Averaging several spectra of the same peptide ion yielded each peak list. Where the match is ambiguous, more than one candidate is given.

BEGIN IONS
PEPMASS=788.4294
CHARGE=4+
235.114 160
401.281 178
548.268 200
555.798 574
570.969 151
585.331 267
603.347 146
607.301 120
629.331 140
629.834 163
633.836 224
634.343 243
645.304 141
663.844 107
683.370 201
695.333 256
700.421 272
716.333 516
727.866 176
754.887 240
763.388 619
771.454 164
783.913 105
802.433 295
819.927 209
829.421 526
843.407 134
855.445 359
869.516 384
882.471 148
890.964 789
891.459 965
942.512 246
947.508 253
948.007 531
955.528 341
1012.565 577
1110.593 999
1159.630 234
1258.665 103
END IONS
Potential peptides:
- HPNANVVVTGHSLGAALAAIFPALLAFHGER: 90%
PTMs: none
Chemical formula: C144H224N42O38
Theoretical neutral mass: 3149.6887 Da
Backbone bonds with an ion: 14 of 30
Residues whose order the peaks leave open: H1-P2, N3-S12, G14-A15, P22-A23, F27-R31
Marked peaks: 645.304 (y5), 716.333 (y6), 829.421 (y7), 942.512 (y8), 1110.593 (y10), 555.798 (y10(2+)), 629.331 (y11(2+)), 235.114 (b2), 607.301 (b12(2+)), 663.844 (b13(2+)), 727.866 (b15(2+)), 763.388 (b16(2+)), 819.927 (b17(2+)), 855.445 (b18(2+)), 890.964 (b19(2+)), 947.508 (b20(2+)), 783.913 (precursor-H2O(4+)), 629.834 (y11(2+) isotope), 891.459 (b19(2+) isotope), 948.007 (b20(2+) isotope)

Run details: Sample from Zea mays. Fragment ions were generated by CID.